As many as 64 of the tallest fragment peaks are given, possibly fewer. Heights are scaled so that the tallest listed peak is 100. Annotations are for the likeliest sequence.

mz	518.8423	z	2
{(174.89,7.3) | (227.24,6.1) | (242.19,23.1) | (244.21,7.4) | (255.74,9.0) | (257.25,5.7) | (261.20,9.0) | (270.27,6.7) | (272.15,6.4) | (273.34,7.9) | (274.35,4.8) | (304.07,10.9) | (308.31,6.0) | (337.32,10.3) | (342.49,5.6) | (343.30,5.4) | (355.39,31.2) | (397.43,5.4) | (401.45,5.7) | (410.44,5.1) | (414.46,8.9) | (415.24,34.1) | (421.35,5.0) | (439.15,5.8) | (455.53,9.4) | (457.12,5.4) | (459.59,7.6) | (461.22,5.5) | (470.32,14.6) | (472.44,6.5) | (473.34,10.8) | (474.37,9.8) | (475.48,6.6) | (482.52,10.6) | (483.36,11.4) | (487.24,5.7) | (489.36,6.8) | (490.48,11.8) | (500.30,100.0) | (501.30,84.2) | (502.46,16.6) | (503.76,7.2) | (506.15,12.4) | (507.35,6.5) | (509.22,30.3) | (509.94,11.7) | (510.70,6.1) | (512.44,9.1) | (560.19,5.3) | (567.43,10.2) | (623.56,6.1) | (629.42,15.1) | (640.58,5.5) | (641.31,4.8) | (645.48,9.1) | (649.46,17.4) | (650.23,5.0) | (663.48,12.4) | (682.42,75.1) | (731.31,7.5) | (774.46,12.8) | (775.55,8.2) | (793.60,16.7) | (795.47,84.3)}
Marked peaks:
| m/z | ion |
|---|---|
| 795.47 | y7 |
| 682.42 | y6 |
| 355.39 | b3 |
| 242.19 | b2 |
| 793.60 | b7 |
| 470.32 | y4 |
| 663.48 | b6-NH3 |
| 509.94 | precursor-H2O 2+ |
| 337.32 | b3-H2O |
| 567.43 | b5 |
| 244.21 | y2 |
First choice: LKIPDLIPK
How sure: fairly confident, 90%
Modifications: none
Formula: C50H89N11O12
Matched intensity: 32%
Bond coverage: 4 of 8
Measured neutral mass: 1035.670 Da
Residues whose order the peaks leave open: L1-K2, P4-D5, P8-K9

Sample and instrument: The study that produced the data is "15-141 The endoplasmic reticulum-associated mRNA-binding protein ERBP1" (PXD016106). Sample origin: Trypanosoma brucei. The proteins were cleaved with trypsin. Mass spectrometer: LTQ Orbitrap. Fragmentation method: CID. Low-resolution MS/MS; allow 0.5 m/z on fragment masses.